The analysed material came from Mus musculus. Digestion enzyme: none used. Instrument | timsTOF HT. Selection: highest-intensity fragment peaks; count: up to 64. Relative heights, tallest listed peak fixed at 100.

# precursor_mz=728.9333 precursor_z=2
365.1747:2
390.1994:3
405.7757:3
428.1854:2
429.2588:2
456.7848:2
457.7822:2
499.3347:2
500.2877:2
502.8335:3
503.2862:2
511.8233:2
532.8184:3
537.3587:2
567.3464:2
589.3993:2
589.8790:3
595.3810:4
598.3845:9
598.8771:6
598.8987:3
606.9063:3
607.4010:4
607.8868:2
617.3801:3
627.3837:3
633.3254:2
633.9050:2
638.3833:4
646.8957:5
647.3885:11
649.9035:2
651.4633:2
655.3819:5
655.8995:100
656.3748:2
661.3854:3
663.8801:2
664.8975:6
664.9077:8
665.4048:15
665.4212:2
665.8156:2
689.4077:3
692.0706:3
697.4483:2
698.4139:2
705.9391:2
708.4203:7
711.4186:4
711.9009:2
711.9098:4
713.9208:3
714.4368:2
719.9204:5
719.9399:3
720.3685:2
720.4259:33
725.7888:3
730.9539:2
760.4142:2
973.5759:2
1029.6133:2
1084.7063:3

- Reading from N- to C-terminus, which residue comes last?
  Glutamine, symbol Q.

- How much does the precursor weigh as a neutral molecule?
  1455.852 Da; that is (m/z − 1.00728) times 2.

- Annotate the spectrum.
  y3 390.1994
y4 503.2862
b5-NH3 567.3464
b10-NH3++ 589.8790
b10++ 598.3845
b11-H2O++ 646.8957
b11-NH3++ 647.3885
y10++ 649.9035
b11++ 655.8995
b6 697.4483
p-H2O++ 719.9204
p-NH3++ 720.4259
y6 760.4142
y8 1029.6133

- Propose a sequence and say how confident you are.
  SAIRRLKELKDQ [0.99]

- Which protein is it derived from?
  Large ribosomal subunit protein eL43 (Rpl37a, P61514), residues 81 to 92.

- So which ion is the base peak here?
  The annotation at m/z 655.8995 is b11++, which stands for the first 11 residues (SAIRRLKELKD), charge 2+.

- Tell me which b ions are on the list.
  b6, b10 and b11.

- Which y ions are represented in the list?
  y3, y4, y6, y8 and y10.